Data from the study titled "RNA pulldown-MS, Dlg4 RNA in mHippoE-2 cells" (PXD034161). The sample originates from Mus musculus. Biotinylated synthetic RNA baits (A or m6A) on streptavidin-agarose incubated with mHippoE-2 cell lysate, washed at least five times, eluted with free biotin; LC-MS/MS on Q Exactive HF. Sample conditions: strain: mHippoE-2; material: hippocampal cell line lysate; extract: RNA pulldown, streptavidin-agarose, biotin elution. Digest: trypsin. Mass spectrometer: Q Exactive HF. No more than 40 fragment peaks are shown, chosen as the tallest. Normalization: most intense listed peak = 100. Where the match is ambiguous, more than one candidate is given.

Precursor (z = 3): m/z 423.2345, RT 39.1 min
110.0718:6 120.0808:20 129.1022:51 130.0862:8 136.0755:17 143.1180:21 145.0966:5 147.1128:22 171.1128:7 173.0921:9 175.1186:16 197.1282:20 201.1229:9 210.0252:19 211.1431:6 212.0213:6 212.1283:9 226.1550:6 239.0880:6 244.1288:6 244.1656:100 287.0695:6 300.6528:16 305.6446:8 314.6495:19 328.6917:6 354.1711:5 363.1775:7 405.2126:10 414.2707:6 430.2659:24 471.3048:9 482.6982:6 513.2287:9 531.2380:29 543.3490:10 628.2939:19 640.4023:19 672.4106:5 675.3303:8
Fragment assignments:
y1-H2O+ 129.1022
y1-NH3+ 130.0862
y1+ 147.1128
internal-VP 197.1282
internal-IS 201.1229
internal-PI 211.1431
y2-H2O+ 226.1550
internal-DK 244.1288
y2+ 244.1656
b6-H2O++ 305.6446
b6++ 314.6495
b7-H2O++ 354.1711
b7++ 363.1775
y4+ 430.2659
b5-H2O+ 513.2287
b5+ 531.2380
y5+ 543.3490
b6+ 628.2939
y6+ 640.4023
Best match: ADKESPPISVPK
Estimated confidence: 99%
Modified residues: none
Elemental formula: C56H94N14O19
Monoisotopic mass: 1266.6820 Da
Mass error: -0.2 ppm
Matched intensity: 64%
Backbone bonds with an ion: 6 of 11
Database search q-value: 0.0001
Organism: Mus musculus
Residues whose order the peaks leave open: A1-S5, S9-V10